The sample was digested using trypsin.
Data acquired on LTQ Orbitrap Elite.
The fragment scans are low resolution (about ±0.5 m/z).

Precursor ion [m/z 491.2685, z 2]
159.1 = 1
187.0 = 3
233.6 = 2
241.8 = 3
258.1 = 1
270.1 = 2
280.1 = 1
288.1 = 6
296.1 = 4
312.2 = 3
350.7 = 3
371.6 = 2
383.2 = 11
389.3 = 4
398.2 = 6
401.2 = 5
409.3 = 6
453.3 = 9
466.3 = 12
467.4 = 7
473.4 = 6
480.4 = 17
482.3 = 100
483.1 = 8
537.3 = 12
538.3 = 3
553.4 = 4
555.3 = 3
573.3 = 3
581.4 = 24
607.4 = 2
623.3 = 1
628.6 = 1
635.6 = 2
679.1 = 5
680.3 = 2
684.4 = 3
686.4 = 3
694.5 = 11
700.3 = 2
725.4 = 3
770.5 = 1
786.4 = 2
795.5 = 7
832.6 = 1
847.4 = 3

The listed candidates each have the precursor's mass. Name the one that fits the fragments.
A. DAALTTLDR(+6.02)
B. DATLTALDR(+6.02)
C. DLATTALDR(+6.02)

Choose B, DATLTALDR(+6.02). b and y ions matched in the spectrum: 9 for A, 12 for B and 7 for C.

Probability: 99%
Fragment assignments: 159.1 is a2 | 187.0 is b2 | 270.1 is b3-H2O | 288.1 is b3 | 296.1 is y2 | 383.2 is b4-H2O | 398.2 is y7^2+ | 401.2 is b4 | 409.3 is y3 | 480.4 is y4 | 482.3 is parent-H2O^2+ | 555.3 is b6-H2O | 573.3 is b6 | 581.4 is y5 | 686.4 is b7 | 694.5 is y6 | 795.5 is y7